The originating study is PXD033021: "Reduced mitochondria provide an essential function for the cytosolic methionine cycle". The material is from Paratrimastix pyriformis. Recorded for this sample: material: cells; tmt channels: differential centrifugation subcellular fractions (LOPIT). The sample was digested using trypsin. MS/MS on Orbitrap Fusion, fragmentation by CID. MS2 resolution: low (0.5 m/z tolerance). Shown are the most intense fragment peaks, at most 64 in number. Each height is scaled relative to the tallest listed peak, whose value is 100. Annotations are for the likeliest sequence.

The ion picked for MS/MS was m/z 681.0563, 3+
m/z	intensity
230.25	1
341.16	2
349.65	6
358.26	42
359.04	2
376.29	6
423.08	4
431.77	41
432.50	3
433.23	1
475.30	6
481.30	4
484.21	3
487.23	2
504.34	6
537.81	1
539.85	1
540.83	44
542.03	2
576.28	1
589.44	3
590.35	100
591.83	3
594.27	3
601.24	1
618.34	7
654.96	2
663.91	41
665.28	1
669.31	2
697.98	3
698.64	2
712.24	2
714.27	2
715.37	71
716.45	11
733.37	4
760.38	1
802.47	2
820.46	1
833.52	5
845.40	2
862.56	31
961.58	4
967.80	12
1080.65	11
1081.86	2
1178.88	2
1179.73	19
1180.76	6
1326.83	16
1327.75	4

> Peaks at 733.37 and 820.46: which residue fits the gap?
The distance between the peaks is 87.09, which fits the residue mass of serine (S), 87.03.

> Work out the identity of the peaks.
358.26: y1-H2O or y4 2+; 376.29: y1; 431.77: y5 2+; 475.30: b6-H2O 2+; 481.30: y6 2+; 484.21: b6 2+; 504.34: y2; 540.83: b7 2+; 590.35: b8 2+; 618.34: y3; 663.91: b9 2+; 715.37: y4; 716.45: y4 isotope; 733.37: b4; 820.46: b5; 833.52: b12 2+; 862.56: y5; 961.58: y6; 1080.65: b7; 1179.73: b8; 1180.76: b8 isotope; 1326.83: b9; 1327.75: b9 isotope

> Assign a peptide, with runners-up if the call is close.
[+229.1629]-LQDFSFLVFPNQK[+229.1629] (99%)

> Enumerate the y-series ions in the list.
y1, y2, y3, y4, y5 and y6.

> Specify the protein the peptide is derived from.
Ribosomal RNA processing protein 36 (PAPYR_2687, A0ABQ8UNV0), residues 654 to 666.